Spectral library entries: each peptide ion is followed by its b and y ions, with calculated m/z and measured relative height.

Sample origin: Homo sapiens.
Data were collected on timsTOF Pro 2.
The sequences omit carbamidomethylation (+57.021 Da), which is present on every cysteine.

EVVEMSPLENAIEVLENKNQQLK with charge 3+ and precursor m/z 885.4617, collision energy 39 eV
229.118 100 b2
328.187 19 b3
457.229 11 b4
588.270 21 b5
607.349 37 y10 2+
630.357 91 y5
675.302 46 b6
728.412 62 y12 2+
872.495 61 y7
885.473 42 y15 2+
990.542 46 y17 2+
1001.537 34 y8
1034.058 37 y18 2+
1099.578 39 y19 2+
1114.621 10 y9
1164.099 22 y20 2+
1213.633 9 y21 2+
1213.690 18 y10
1540.756 19 b14

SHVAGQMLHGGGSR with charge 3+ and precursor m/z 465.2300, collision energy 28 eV
225.098 13 b2
285.641 22 y6 2+
290.646 25 b6 2+
319.172 8 y3
324.167 4 b3
342.183 18 y7 2+
356.166 26 b7 2+
376.194 13 y4
395.204 8 b4
407.703 19 y8 2+
433.215 70 y5
452.225 8 b5
500.243 19 y10 2+
535.762 19 y11 2+
570.274 100 y6
580.284 23 b6
585.296 7 y12 2+
653.825 26 y13 2+
683.358 30 y7
711.324 20 b7
814.399 7 y8
942.457 9 y9
999.479 13 y10

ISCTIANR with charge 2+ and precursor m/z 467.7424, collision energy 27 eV
201.123 31 b2
289.162 22 y2
360.199 48 y3
462.202 7 b4
473.283 75 y4
574.331 78 y5
734.361 100 y6
821.393 63 y7

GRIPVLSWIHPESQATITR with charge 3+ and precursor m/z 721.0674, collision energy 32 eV
455.269 100 b8 2+
501.764 69 y9 2+
570.294 60 y10 2+
580.340 82 b10 2+
776.426 45 y7
905.469 50 y8
1002.521 13 y9

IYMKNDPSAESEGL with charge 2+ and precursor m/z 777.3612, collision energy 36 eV
277.155 24 b2
405.198 35 y4
408.195 41 b3
534.241 100 y5
536.290 15 b4
650.333 22 b5
789.362 44 y8
1146.527 68 y11
1149.525 41 b10
1277.568 36 y12
1440.631 46 y13

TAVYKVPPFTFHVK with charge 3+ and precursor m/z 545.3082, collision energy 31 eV
272.160 31 b3
383.240 96 y3
435.224 100 b4
438.242 68 y7 2+
486.769 90 y8 2+
530.309 83 y4
563.319 32 b5
631.356 93 y5
662.387 70 b6
681.882 32 y11 2+
759.440 23 b7
778.425 80 y6
875.477 63 y7
972.530 87 y8
1071.599 28 y9
1199.693 31 y10

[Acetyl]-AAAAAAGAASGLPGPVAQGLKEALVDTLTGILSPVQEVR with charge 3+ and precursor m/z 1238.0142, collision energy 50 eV
327.166 20 b4
398.203 84 b5
403.230 36 y3
469.241 50 b6
526.262 47 b7
597.299 71 b8
668.336 100 b9
727.410 57 y6
755.368 26 b10
812.390 28 b11
814.442 57 y7
925.474 70 b12
927.526 11 y8
951.508 83 b22 2+
1040.610 47 y9
1043.568 23 b24 2+
1093.102 9 b25 2+
1097.631 9 y10
1198.679 9 y11
1311.763 33 y12
1336.716 27 b30 2+
1393.258 38 b31 2+
1394.284 52 y27 2+
1412.811 25 y13
1450.826 21 y28 2+
1522.853 9 y30 2+
1527.838 8 y14
1558.372 44 y31 2+

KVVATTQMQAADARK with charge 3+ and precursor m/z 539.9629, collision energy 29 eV
245.143 3 y4 2+
280.661 9 y5 2+
300.689 1 b6 2+
303.214 10 y2
316.180 5 y6 2+
327.239 7 b3
364.719 4 b7 2+
374.251 58 y3
380.209 14 y7 2+
398.276 4 b4
430.239 4 b8 2+
445.729 2 y8 2+
489.278 31 y4
494.268 3 b9 2+
499.324 25 b5
509.759 6 y9 2+
529.787 8 b10 2+
560.282 10 y10 2+
560.315 63 y5
600.372 14 b6
610.806 9 y11 2+
631.352 100 y6
646.325 12 y12 2+
695.859 8 y13 2+
728.430 30 b7
745.393 2 y14 2+
759.411 31 y7
859.471 18 b8
890.451 38 y8
987.529 2 b9
1018.510 3 y9
1058.566 4 b10
1119.557 2 y10
1220.605 5 y11
1291.642 3 y12

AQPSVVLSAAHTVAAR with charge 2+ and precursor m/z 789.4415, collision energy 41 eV
416.262 27 y4
483.256 27 b5
517.309 17 y5
582.325 28 b6
654.368 56 y6
695.409 14 b7
725.405 57 y7
782.441 26 b8
796.442 32 y8
883.474 52 y9
996.559 25 y10
1061.574 41 b11
1095.627 100 y11
1194.695 8 y12
1281.727 8 y13
1378.780 34 y14

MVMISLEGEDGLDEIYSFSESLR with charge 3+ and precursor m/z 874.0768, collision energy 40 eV
362.157 60 b3
375.235 99 y3
475.241 42 b4
494.740 51 y8 2+
504.278 71 y4
562.273 67 b5
591.310 100 y5
673.317 57 y11 2+
675.357 32 b6
738.378 59 y6
804.399 12 b7
825.410 80 y7
988.473 80 y8
990.463 27 b9
1101.557 12 y9
1162.512 24 b11
1230.600 44 y10
1275.596 36 b12
1345.627 26 y11
1458.711 11 y12
1519.666 23 b14

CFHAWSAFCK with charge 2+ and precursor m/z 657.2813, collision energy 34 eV
445.165 84 b3
454.212 40 y3
516.202 100 b4
612.281 18 y5
702.282 51 b5
798.360 78 y6
860.351 72 b7
869.397 85 y7
1006.456 99 y8

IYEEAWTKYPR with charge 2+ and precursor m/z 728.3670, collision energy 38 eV
272.172 24 y2
435.235 100 y3
535.240 20 b4
563.330 46 y4
606.277 96 b5
664.378 44 y5
850.457 88 y6
1050.537 64 y8
1179.579 20 y9